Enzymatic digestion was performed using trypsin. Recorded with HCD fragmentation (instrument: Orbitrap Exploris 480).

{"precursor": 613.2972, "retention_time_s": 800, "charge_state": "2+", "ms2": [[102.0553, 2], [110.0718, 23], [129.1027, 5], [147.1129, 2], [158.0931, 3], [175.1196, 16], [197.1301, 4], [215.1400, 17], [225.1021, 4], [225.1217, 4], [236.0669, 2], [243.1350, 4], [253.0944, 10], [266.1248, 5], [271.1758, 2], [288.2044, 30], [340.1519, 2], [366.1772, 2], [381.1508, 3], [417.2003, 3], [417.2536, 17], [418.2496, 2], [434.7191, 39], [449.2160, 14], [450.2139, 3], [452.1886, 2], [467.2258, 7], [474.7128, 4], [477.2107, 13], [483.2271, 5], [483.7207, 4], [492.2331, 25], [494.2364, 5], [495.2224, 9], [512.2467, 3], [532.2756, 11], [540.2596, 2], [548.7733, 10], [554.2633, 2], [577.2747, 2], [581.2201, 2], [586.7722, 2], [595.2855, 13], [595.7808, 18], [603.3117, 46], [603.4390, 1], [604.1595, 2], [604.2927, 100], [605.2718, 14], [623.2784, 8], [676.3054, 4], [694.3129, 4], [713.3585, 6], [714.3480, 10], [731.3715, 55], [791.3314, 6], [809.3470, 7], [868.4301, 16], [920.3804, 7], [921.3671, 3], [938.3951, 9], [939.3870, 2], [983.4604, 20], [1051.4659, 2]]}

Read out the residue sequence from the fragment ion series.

A precursor at m/z 613.2972 with charge 2+ means a neutral mass of 1224.580 Da.

y fragments, read from the C-terminus, starting with one water and one proton (19.018):
y1 175.1196: +156.1018 = R
y2 288.2044: +113.0848 = L/I
y4 532.2756: +244.0712 = a gap that may be D + E, or M(+15.99) + P (this step gives no order)
y5 603.3117: +71.0361 = A
y6 731.3715: +128.0598 = Q
y7 868.4301: +137.0586 = H
y8 983.4604: +115.0303 = D
From the final y ion to the whole peptide (MH+): 242.13 = a gap that may be E + L/I, or K + N (this step gives no order)

b series, N-terminal end first, starting from the mass of a proton (1.007):
b2 243.1350: +242.1277 = a gap that may be E + L/I, or K + N (this step gives no order)
b4 495.2224: +252.0874 = a gap that may be D + H (this step gives no order)
b5 623.2784: +128.0560 = Q
b6 694.3129: +71.0345 = A
b7 809.3470: +115.0341 = D
b8 938.3951: +129.0481 = E
b9 1051.4659: +113.0708 = L/I
From the last b ion to the whole peptide (MH+ - H2O): 156.11 = R

That gives <242.1277>DHQADELR; these steps do not settle the rest. Mass does not tell L from I, so L stands for either.

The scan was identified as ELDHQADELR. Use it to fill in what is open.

Gap 242.1277 -> EL (242.127)
Its calculated mass is 1224.573 Da, and the precursor gives 1224.580.

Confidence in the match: confident
Interpreted peaks:
a1+: 102.0553
Imm-H: 110.0718
y1-NH3+: 158.0931
y1+: 175.1196
a2+: 215.1400
b2-H2O+: 225.1217
b2+: 243.1350
internal DH: 253.0944
internal HQ: 266.1248
y2-NH3+: 271.1758
y2+: 288.2044
b3-H2O+: 340.1519
internal LDH: 366.1772
internal DHQ: 381.1508
y7++: 434.7191
internal DHQA: 452.1886
a4+: 467.2258
b4-H2O+: 477.2107
y8-H2O++: 483.2271
y8-NH3++: 483.7207
y8++: 492.2331
internal LDHQ: 494.2364
b4+: 495.2224
y4+: 532.2756
y9-NH3++: 540.2596
y9++: 548.7733
a5+: 595.2855
y5+: 603.3117
precursor-H2O++: 604.2927
b5-H2O+: 605.2718
b5+: 623.2784
b6-H2O+: 676.3054
b6+: 694.3129
y6-H2O+: 713.3585
y6-NH3+: 714.3480
y6+: 731.3715
b7-H2O+: 791.3314
b7+: 809.3470
y7+: 868.4301
b8-H2O+: 920.3804
b8-NH3+: 921.3671
b8+: 938.3951
y8+: 983.4604
b9+: 1051.4659